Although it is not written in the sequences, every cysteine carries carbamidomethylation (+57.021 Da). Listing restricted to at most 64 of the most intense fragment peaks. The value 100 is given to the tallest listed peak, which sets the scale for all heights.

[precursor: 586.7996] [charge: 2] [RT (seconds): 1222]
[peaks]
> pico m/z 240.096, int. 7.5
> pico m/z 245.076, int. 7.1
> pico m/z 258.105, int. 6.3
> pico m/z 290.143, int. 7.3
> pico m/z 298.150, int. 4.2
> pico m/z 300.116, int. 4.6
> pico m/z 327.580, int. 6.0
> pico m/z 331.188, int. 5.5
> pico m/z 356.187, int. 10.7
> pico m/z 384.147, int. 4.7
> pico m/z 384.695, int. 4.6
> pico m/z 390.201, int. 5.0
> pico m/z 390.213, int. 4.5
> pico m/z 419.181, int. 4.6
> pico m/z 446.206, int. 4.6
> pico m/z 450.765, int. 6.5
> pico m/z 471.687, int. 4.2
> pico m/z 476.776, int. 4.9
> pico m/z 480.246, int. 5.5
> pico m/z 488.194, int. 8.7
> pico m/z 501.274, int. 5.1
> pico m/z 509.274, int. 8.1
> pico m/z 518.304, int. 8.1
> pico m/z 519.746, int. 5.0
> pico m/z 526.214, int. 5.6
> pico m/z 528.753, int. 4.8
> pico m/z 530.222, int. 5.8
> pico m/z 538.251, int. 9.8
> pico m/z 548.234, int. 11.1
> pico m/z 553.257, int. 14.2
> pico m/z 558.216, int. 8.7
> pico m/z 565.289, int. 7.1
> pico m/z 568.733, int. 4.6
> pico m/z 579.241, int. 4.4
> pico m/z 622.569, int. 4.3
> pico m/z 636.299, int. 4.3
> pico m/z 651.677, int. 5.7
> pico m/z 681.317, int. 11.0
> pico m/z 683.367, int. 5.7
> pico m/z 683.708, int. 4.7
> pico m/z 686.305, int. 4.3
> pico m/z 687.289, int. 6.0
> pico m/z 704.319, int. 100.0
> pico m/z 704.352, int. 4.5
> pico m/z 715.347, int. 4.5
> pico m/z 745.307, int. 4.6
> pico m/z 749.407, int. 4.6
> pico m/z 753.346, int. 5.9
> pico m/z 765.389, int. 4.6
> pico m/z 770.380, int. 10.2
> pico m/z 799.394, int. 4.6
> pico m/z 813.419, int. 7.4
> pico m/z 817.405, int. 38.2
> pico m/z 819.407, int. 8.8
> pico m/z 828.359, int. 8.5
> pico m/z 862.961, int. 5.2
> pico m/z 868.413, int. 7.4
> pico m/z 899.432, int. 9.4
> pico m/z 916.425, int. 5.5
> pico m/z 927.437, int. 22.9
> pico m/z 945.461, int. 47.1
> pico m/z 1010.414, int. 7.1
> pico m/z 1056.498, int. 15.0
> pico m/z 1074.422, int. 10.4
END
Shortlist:
- VQQLGVEEDR 99%
PTMs: none; Monoisotopic mass: 1171.5833 Da; Backbone bonds with an ion: 6 of 9; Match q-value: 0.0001; Precursor neutral mass: 1171.585 Da
Interpreted peaks:
245.076	int. ED
290.143	y2
356.187	b3
419.181	y3
509.274	b5-NH3
528.753	y9-NH3++
530.222	y4-H2O
548.234	y4
686.305	y6-H2O
687.289	y6-NH3
704.319	y6
799.394	y7-H2O
817.405	y7
927.437	y8-H2O
945.461	y8
1056.498	y9-NH3

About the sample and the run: The protease here was trypsin. Acquired on timsTOF Pro.